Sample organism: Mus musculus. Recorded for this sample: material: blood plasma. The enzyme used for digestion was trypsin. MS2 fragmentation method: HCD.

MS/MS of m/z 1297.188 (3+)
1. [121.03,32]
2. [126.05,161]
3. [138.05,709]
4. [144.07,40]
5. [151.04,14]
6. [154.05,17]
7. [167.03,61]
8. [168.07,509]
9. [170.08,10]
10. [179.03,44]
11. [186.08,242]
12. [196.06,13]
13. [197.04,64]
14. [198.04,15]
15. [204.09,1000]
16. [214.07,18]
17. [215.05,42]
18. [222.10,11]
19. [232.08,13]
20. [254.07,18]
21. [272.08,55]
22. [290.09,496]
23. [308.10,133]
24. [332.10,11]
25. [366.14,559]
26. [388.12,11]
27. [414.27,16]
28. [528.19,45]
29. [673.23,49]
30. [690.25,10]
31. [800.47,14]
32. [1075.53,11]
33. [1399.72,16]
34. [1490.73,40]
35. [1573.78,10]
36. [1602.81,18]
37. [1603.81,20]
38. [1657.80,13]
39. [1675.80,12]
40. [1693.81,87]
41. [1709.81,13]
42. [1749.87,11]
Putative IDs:
1) N(+2398.82)STLC(+57.02)DLC(+57.02)IGPLK	0.90
Elemental formula: C152H253N23O89S2
Theoretical neutral mass: 3888.5420 Da
Intensity explained: 83%
Bond coverage: 3 of 12
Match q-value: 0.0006
Residues whose order the peaks leave open: N1-L4, C5-D6, L7-I9, G10-K13
Matched peaks: 138.05 ox HexNAc fragment; 144.07 ox HexNAc fragment; 168.07 ox HexNAc-2H2O; 186.08 ox HexNAc-H2O; 204.09 ox HexNAc; 290.09 ox NeuGc-H2O; 308.10 ox NeuGc; 366.14 ox HexHexNAc; 414.27 y4; 528.19 ox Hex2HexNAc; 800.47 y7; 1075.53 y9; 1490.73 Y0; 1693.81 Y1